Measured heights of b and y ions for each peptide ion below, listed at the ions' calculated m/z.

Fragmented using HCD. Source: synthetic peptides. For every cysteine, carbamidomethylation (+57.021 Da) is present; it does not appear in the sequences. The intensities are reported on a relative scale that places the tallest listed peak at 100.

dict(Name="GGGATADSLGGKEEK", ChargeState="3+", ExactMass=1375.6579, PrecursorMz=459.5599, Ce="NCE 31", peak_list=[
    (115.050,27,"b2"),
    (147.113,18,"y1"),
    (172.072,35,"b3"),
    (243.109,12,"b4"),
    (276.155,13,"y2"),
    (324.172,7,"y6++"),
    (344.156,5,"b5"),
    (380.714,5,"y7++"),
    (424.230,21,"y8++"),
    (481.743,41,"y9++"),
    (517.262,69,"y10++"),
    (533.293,3,"y4"),
    (567.786,100,"y11++"),
    (590.314,8,"y5"),
    (603.304,21,"y12++"),
    (631.815,29,"y13++"),
    (647.336,66,"y6"),
    (760.420,15,"y7"),
    (847.452,20,"y8"),
    (962.479,26,"y9"),
    (1033.516,7,"y10")
])

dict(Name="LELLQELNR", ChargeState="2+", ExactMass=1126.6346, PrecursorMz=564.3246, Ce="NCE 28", peak_list=[
    (175.119,9,"y1"),
    (243.134,100,"b2"),
    (289.162,10,"y2"),
    (330.177,5,"y5++"),
    (356.218,58,"b3"),
    (386.719,4,"y6++"),
    (402.246,15,"y3"),
    (443.261,19,"y7++"),
    (469.302,9,"b4"),
    (507.783,3,"y8++"),
    (531.289,30,"y4"),
    (597.361,3,"b5"),
    (659.347,85,"y5"),
    (772.431,59,"y6"),
    (885.515,78,"y7"),
    (1014.558,15,"y8")
])

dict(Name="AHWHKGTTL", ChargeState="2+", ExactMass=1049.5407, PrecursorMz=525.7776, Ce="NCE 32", peak_list=[
    (132.102,4,"y1"),
    (209.103,100,"b2"),
    (233.150,10,"y2"),
    (395.183,23,"b3"),
    (490.259,25,"y8++"),
    (519.314,31,"y5"),
    (532.242,5,"b4"),
    (656.373,32,"y6"),
    (818.406,6,"b7"),
    (842.452,50,"y7")
])

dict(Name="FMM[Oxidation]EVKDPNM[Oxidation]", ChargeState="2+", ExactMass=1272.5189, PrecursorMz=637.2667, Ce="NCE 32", peak_list=[
    (166.053,68,"y1"),
    (279.116,33,"b2"),
    (280.096,18,"y2"),
    (377.149,100,"y3"),
    (426.152,29,"b3"),
    (449.196,2,"b7++"),
    (492.176,34,"y4"),
    (498.212,8,"y8++"),
    (555.194,17,"b4"),
    (563.732,8,"y9++"),
    (620.271,77,"y5"),
    (654.263,9,"b5"),
    (719.339,43,"y6"),
    (848.382,48,"y7"),
    (897.384,23,"b7"),
    (995.417,34,"y8"),
    (1108.480,8,"b9")
])

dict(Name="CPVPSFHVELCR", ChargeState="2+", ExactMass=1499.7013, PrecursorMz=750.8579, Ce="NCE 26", peak_list=[
    (175.119,4,"y1"),
    (258.091,13,"b2"),
    (357.159,85,"b3"),
    (448.234,4,"y3"),
    (454.212,2,"b4"),
    (572.782,37,"y9++"),
    (577.276,2,"y4"),
    (622.316,19,"y10++"),
    (670.843,4,"y11++"),
    (676.345,6,"y5"),
    (813.404,9,"y6"),
    (960.472,2,"y7"),
    (1047.504,5,"y8"),
    (1144.557,100,"y9"),
    (1243.625,5,"y10")
])